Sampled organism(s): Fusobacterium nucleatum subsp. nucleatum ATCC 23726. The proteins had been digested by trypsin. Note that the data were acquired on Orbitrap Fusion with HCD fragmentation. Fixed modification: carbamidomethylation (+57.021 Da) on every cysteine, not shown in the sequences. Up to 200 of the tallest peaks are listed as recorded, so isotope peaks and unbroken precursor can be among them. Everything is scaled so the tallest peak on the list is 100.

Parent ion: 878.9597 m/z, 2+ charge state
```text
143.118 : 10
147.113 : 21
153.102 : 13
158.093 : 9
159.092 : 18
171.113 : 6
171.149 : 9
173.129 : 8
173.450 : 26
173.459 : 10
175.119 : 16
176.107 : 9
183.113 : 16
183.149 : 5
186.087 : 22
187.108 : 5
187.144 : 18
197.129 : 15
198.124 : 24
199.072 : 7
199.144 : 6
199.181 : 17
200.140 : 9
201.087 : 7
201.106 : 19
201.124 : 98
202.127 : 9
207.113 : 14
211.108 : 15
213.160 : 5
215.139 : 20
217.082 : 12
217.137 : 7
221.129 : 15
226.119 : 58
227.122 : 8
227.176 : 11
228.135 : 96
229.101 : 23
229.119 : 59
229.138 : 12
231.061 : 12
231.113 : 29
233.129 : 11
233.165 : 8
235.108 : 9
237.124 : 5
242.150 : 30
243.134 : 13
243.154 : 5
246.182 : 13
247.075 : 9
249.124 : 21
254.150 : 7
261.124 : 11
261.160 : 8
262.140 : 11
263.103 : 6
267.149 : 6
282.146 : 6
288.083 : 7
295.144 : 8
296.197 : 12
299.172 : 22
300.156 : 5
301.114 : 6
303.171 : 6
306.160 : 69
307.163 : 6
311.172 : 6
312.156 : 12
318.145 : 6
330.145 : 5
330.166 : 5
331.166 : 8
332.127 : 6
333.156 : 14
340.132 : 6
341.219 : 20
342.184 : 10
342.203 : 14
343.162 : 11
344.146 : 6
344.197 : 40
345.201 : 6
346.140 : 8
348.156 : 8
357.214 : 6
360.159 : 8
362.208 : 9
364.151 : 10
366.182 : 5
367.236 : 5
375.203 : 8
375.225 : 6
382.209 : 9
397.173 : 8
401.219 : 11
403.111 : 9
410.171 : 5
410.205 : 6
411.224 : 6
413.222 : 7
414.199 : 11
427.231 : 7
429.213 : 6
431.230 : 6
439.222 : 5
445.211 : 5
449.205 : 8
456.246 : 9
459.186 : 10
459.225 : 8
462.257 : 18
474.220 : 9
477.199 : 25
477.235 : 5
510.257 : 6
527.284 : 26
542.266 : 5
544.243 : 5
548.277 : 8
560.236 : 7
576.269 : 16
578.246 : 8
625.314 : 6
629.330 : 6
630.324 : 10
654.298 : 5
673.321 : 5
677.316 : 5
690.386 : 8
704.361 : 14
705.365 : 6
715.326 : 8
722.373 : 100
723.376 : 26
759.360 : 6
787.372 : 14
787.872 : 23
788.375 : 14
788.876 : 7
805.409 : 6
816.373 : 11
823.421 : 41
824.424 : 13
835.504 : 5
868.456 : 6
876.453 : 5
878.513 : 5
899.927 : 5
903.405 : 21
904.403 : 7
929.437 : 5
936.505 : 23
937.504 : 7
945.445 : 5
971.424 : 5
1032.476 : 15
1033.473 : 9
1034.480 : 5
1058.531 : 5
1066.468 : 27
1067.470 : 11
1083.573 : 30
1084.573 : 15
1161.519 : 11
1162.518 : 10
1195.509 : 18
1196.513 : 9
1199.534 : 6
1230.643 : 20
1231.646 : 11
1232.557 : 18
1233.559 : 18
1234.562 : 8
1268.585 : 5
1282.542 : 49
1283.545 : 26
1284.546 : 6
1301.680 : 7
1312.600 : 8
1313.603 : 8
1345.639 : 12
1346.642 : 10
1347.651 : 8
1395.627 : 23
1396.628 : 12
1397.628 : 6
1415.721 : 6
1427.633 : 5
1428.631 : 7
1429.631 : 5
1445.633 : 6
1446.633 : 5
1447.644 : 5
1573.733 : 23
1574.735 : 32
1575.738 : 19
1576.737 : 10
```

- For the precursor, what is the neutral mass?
  Result 1755.905 Da; calc: (m/z − 1.00728) × 2.

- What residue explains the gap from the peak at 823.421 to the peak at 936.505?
  Subtraction gives 113.084, which matches the residue mass of leucine or isoleucine (L/I) (113.084).

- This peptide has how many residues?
  A total of 15 residues.

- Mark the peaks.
  m/z 147.113: y1 +K
m/z 246.182: y2 +V
m/z 375.225: y3 +E
m/z 462.257: y4 +S
m/z 625.314: y5 +Y
m/z 722.373: y6 +P
m/z 823.421: y7 +T
m/z 936.505: y8 +L
m/z 1083.573: y9 +F
m/z 1230.643: y10 +F
m/z 1301.680: y11 +A
m/z 1415.721: y12 +N
m/z 229.119: b2 +DI
m/z 342.203: b3 +L
m/z 456.246: b4 +N
m/z 527.284: b5 +A
m/z 357.214: y3-H2O
m/z 704.361: y6-H2O
m/z 805.409: y7-H2O
m/z 211.108: b2-H2O
m/z 439.222: b4-NH3
m/z 510.257: b5-NH3
m/z 201.124: a2
m/z 299.172: LNA internal
m/z 330.145: PYS-H2O internal
m/z 333.156: NAF internal
m/z 341.219: ILN internal
m/z 344.197: FLT-H2O internal
m/z 348.156: PYS internal
m/z 362.208: FLT internal
m/z 366.182: AFF internal
m/z 449.205: TPYS internal
m/z 477.199: PYSE internal
m/z 576.269: PYSEV internal
m/z 202.127: a2+i
m/z 345.201: FLT-H2O internal+i
m/z 705.365: y6-H2O+i
m/z 723.376: y6+i
m/z 824.424: y7+i
m/z 937.504: y8+i
m/z 1084.573: y9+i
m/z 1231.646: y10+i

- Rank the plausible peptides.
    DILNAFFLTPYSEVK 99%
Likely co-fragmented peptide: AGANIINDIWGLQYDNGEMAELVK, charge 3, m/z 878.77; its peaks: b5 427.231, y6 690.386, y8 876.453, y11 1268.585